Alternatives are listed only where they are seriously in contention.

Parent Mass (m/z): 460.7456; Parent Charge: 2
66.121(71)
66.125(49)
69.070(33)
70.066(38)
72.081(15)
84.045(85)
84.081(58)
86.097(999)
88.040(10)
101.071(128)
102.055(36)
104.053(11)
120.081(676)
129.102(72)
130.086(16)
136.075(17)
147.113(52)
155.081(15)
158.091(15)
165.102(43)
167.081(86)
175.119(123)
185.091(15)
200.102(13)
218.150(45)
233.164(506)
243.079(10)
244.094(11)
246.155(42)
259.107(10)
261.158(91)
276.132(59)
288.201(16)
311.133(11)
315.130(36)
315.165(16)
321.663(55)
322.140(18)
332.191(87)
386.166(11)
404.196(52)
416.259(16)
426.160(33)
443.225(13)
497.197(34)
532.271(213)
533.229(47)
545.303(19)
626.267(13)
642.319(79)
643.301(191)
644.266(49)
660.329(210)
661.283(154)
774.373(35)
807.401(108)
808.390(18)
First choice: IFQAENAK - 99%
Mods: none
Matched intensity: 79%
Source protein: Exocyst complex component 8 (Exoc8, Q6PGF7)
Position in protein: 252-259
Precursor neutral mass: 919.477 Da
Ions assigned: 147.113 [y1], 218.150 [y2], 332.191 [y3], 532.271 [y5], 660.329 [y6], 807.401 [y7], 404.196 [y7++], 261.158 [b2], 774.373 [b7], 129.102 [y1-H2O], 130.086 [y1-NH3], 315.165 [y3-NH3], 642.319 [y6-H2O], 643.301 [y6-NH3], 321.663 [y6-H2O++], 443.225 [b4-NH3], 233.164 [a2], 200.102 [internal QA], 244.094 [internal EN], 276.132 [internal FQ], 315.130 [internal AEN], 386.166 [internal AENA], 84.045 [Imm-E-H2O], 84.081 [Imm-K-NH3], 86.097 [Imm-L/I], 101.071 [Imm-Q], 102.055 [Imm-E], 120.081 [Imm-F]

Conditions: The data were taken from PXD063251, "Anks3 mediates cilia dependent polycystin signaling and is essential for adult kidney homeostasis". Sample source (organism): Mus musculus. Conditions of this sample: strain: Pkd1 flox/flox; Pax8rtTA; TetOCre; material: primary kidney cell culture; extract: anti-Anks3 immunoprecipitate, 75 kDa gel band. The protease here was trypsin. Measurements were performed with Q Exactive Plus as the instrument.